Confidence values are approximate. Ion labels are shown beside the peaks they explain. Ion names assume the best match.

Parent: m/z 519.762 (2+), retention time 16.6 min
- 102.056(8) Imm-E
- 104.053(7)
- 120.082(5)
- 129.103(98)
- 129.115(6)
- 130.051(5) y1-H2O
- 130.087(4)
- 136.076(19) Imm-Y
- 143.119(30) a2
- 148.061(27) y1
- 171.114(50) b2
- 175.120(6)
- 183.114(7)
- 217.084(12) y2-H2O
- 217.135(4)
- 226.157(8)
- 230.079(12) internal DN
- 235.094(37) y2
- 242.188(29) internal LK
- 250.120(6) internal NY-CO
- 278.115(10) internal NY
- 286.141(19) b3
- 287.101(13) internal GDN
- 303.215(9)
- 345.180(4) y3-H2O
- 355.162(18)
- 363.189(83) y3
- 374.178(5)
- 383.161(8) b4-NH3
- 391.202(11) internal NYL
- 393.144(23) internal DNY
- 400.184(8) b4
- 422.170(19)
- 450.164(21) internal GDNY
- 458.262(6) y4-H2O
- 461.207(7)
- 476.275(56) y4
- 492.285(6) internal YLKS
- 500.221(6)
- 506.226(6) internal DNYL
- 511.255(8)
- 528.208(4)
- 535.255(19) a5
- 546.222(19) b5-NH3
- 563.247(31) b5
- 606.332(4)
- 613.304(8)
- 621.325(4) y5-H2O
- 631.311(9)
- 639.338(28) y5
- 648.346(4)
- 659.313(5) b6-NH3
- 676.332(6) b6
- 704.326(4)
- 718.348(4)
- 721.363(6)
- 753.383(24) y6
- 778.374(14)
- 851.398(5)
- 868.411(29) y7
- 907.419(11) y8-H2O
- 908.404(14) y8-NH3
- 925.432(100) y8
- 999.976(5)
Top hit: LGDNYLKSE (99%)
Molecular formula: C45H71N11O17
Explained intensity: 74%

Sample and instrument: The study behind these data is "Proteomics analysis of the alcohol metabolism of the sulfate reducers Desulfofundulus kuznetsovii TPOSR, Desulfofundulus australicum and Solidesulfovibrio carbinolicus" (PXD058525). Recorded for this sample: material: cells; genotype: wild type; treatment: electron donor: ethanol; dose: 20 mM; medium: sulfate basal medium with cobalt and vitamin B12; time: mid-exponential phase. Proteins were proteolysed with trypsin. Tandem mass spectra were obtained on Orbitrap Exploris 480 by means of HCD fragmentation.